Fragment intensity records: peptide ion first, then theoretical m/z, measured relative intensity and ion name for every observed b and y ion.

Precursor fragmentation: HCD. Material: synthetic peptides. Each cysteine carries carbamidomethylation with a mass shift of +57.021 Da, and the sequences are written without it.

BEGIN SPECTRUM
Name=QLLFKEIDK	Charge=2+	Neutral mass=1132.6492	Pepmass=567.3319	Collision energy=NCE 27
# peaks
- (1005.598,114) [y8]
- (987.551,136) [b8]
- (892.514,999) [y7]
- (872.524,68) [b7]
- (779.430,613) [y6]
- (759.440,23) [b6]
- (632.361,295) [y5]
- (504.266,159) [y4]
- (503.303,136) [y8 2+]
- (502.302,23) [b4]
- (494.279,45) [b8 2+]
- (446.761,159) [y7 2+]
- (390.219,68) [y6 2+]
- (375.224,114) [y3]
- (355.234,182) [b3]
- (262.140,204) [y2]
- (242.150,340) [b2]
- (147.113,295) [y1]
END SPECTRUM

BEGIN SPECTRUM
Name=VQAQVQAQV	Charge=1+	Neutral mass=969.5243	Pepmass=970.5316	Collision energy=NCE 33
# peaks
- (853.453,10) [b8]
- (725.394,80) [b7]
- (654.357,90) [b6]
- (544.309,30) [y5]
- (526.298,290) [b5]
- (445.241,70) [y4]
- (427.230,889) [b4]
- (317.182,80) [y3]
- (299.171,779) [b3]
- (246.145,100) [y2]
- (228.134,999) [b2]
END SPECTRUM

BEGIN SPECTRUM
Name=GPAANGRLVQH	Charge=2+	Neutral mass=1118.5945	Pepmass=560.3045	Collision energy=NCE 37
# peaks
- (965.528,849) [y9]
- (964.532,470) [b10]
- (894.490,400) [y8]
- (836.474,280) [b9]
- (823.453,440) [y7]
- (737.405,120) [b8]
- (709.410,280) [y6]
- (624.321,100) [b7]
- (531.794,90) [y10 2+]
- (447.749,70) [y8 2+]
- (383.204,30) [y3]
- (297.156,60) [b4]
- (284.135,40) [y2]
- (226.119,390) [b3]
- (156.077,999) [y1]
- (155.081,500) [b2]
END SPECTRUM

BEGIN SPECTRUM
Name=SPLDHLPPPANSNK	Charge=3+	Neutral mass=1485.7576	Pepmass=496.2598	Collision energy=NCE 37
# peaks
- (824.426,450) [y8]
- (760.399,60) [b7]
- (727.373,859) [y7]
- (663.346,480) [b6]
- (630.321,999) [y6]
- (550.262,500) [b5]
- (533.268,220) [y5]
- (462.231,160) [y4]
- (429.229,20) [b8 2+]
- (413.203,110) [b4]
- (412.717,180) [y8 2+]
- (380.703,100) [b7 2+]
- (364.190,380) [y7 2+]
- (348.188,110) [y3]
- (332.177,80) [b6 2+]
- (315.664,80) [y6 2+]
- (275.635,40) [b5 2+]
- (261.156,90) [y2]
- (185.092,100) [b2]
- (147.113,170) [y1]
END SPECTRUM

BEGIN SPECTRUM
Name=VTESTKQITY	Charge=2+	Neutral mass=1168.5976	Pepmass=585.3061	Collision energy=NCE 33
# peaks
- (1070.536,140) [y9]
- (988.531,110) [b9]
- (969.489,390) [y8]
- (887.483,360) [b8]
- (840.446,430) [y7]
- (774.399,589) [b7]
- (753.414,190) [y6]
- (652.366,150) [y5]
- (646.341,180) [b6]
- (494.769,80) [b9 2+]
- (387.703,40) [b7 2+]
- (330.166,40) [b3]
- (283.129,999) [y2]
- (201.123,659) [b2]
- (182.081,969) [y1]
END SPECTRUM

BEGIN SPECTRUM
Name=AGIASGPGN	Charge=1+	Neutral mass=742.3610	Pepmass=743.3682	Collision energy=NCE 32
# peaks
- (502.226,140) [y6]
- (457.241,60) [b6]
- (431.188,290) [y5]
- (344.156,599) [y4]
- (313.187,40) [b4]
- (287.135,999) [y3]
- (242.150,100) [b3]
- (190.082,30) [y2]
END SPECTRUM

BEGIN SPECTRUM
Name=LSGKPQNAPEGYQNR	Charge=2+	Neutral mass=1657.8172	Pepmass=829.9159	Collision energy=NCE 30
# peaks
- (1273.592,999) [y11]
- (1176.539,50) [y10]
- (1048.481,140) [y9]
- (1022.527,20) [b10]
- (934.438,140) [y8]
- (863.401,430) [y7]
- (796.431,80) [b8]
- (773.374,70) [y14 2+]
- (766.348,20) [y6]
- (729.858,70) [y13 2+]
- (725.394,30) [b7]
- (701.347,60) [y12 2+]
- (637.305,330) [y5]
- (611.351,20) [b6]
- (580.284,10) [y4]
- (483.293,20) [b5]
- (417.220,30) [y3]
- (386.240,110) [b4]
- (289.162,20) [y2]
- (201.123,20) [b2]
- (175.119,30) [y1]
END SPECTRUM

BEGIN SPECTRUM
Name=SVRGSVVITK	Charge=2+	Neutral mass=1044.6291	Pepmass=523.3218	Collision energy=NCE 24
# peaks
- (899.531,519) [b9]
- (798.483,999) [b8]
- (703.435,30) [y7]
- (685.399,470) [b7]
- (586.331,70) [b6]
- (450.269,170) [b9 2+]
- (399.745,110) [b8 2+]
- (361.245,170) [y3]
- (343.209,100) [b3]
- (248.160,739) [y2]
- (147.113,370) [y1]
END SPECTRUM

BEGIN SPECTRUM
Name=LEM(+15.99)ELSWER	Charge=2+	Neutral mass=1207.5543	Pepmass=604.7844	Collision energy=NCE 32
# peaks
- (1095.478,100) [y8]
- (966.435,440) [y7]
- (819.400,589) [y6]
- (690.357,559) [y5]
- (632.296,20) [b5]
- (577.273,999) [y4]
- (519.212,90) [b4]
- (490.241,270) [y3]
- (483.721,120) [y7 2+]
- (390.169,200) [b3]
- (304.162,150) [y2]
- (243.134,410) [b2]
- (175.119,210) [y1]
END SPECTRUM

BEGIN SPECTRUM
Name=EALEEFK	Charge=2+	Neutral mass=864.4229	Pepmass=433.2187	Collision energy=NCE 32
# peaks
- (736.388,100) [y6]
- (665.350,500) [y5]
- (552.266,999) [y4]
- (443.214,20) [b4]
- (423.224,370) [y3]
- (333.179,140) [y5 2+]
- (314.171,20) [b3]
- (294.181,879) [y2]
- (201.087,120) [b2]
- (147.113,440) [y1]
END SPECTRUM

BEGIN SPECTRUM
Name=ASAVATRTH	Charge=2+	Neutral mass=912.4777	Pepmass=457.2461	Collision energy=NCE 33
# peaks
- (755.416,200) [y7]
- (684.379,380) [y6]
- (585.310,999) [y5]
- (514.273,200) [y4]
- (421.728,80) [y8 2+]
- (413.226,60) [y3]
- (378.212,50) [y7 2+]
- (342.693,150) [y6 2+]
- (329.182,70) [b4]
- (230.114,80) [b3]
- (159.076,160) [b2]
- (156.077,270) [y1]
END SPECTRUM

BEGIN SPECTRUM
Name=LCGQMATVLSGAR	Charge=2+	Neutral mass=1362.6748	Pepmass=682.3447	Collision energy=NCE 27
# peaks
- (1250.598,50) [y12]
- (1090.567,999) [y11]
- (1033.546,110) [y10]
- (905.487,609) [y9]
- (861.396,20) [b8]
- (774.447,619) [y8]
- (703.410,450) [y7]
- (661.280,50) [b6]
- (625.803,190) [y12 2+]
- (602.362,150) [y6]
- (590.242,90) [b5]
- (503.294,240) [y5]
- (459.202,150) [b4]
- (390.210,190) [y4]
- (331.143,70) [b3]
- (303.178,90) [y3]
- (274.122,500) [b2]
- (246.156,20) [y2]
- (175.119,60) [y1]
END SPECTRUM

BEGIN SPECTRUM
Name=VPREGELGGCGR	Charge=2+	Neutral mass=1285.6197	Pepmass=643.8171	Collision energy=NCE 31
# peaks
- (1112.515,210) [b11]
- (1090.506,53) [y10]
- (1055.494,193) [b10]
- (934.405,736) [y9]
- (895.463,263) [b9]
- (838.442,193) [b8]
- (805.362,543) [y8]
- (781.420,193) [b7]
- (748.341,53) [y7]
- (668.336,789) [b6]
- (619.298,824) [y6]
- (594.283,806) [y11 2+]
- (556.761,105) [b11 2+]
- (545.757,999) [y10 2+]
- (528.251,70) [b10 2+]
- (506.214,298) [y5]
- (482.272,228) [b4]
- (449.193,88) [y4]
- (353.230,350) [b3]
- (232.140,105) [y2]
- (197.128,105) [b2]
- (175.119,368) [y1]
END SPECTRUM